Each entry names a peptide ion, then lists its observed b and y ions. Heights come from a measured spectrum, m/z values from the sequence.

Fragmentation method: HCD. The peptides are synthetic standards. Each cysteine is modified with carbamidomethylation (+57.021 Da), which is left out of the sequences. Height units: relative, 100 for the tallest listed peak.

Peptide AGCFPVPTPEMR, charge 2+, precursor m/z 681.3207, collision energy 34
129.066 / 4 = b2
175.119 / 10 = y1
289.096 / 37 = b3
306.159 / 6 = y2
365.681 / 4 = y6++
436.165 / 3 = b4
532.255 / 7 = y4
533.218 / 2 = b5
537.276 / 1 = y9++
632.286 / 1 = b6
633.302 / 1 = y5
730.355 / 54 = y6
829.424 / 6 = y7
926.476 / 100 = y8
1073.545 / 10 = y9

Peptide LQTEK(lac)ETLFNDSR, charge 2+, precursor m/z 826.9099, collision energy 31
175.119 / 30 = y1
242.150 / 100 = b2
262.151 / 51 = y2
343.198 / 28 = b3
377.178 / 14 = y3
472.240 / 5 = b4
491.221 / 29 = y4
591.293 / 44 = y9++
638.289 / 67 = y5
638.825 / 11 = b10++
655.815 / 5 = y10++
672.356 / 1 = b5
696.338 / 2 = b11++
706.339 / 2 = y11++
751.373 / 26 = y6
770.368 / 1 = y12++
801.399 / 11 = b6
852.421 / 45 = y7
902.447 / 2 = b7
981.464 / 41 = y8
1162.599 / 2 = b9
1181.580 / 39 = y9
1276.642 / 3 = b10
1310.622 / 22 = y10
1411.670 / 55 = y11
1539.729 / 3 = y12

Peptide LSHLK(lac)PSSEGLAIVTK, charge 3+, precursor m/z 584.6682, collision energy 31
147.113 / 45 = y1
201.123 / 100 = b2
248.160 / 36 = y2
326.195 / 44 = b5++
338.182 / 29 = b3
347.229 / 39 = y3
374.721 / 21 = b6++
418.237 / 15 = b7++
451.266 / 25 = b4
460.313 / 25 = y4
461.753 / 16 = b8++
531.350 / 54 = y5
551.311 / 22 = y11++
554.785 / 6 = b10++
611.327 / 2 = b11++
644.434 / 9 = y6
651.369 / 84 = y12++
651.382 / 84 = b5
701.456 / 75 = y7
748.435 / 6 = b6
830.498 / 22 = y8
835.467 / 11 = b7
917.530 / 16 = y9
922.499 / 7 = b8
1004.562 / 11 = y10
1051.542 / 4 = b9
1101.615 / 3 = y11
1108.563 / 20 = b10
1221.647 / 1 = b11

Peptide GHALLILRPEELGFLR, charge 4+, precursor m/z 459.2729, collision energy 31
175.119 / 21 = y1
195.088 / 36 = b2
266.125 / 31 = b3
288.203 / 23 = y2
303.192 / 13 = y5++
379.209 / 19 = b4
435.271 / 21 = y3
437.785 / 9 = b8++
492.293 / 100 = y4
558.812 / 6 = y9++
605.377 / 10 = y5
615.354 / 57 = y10++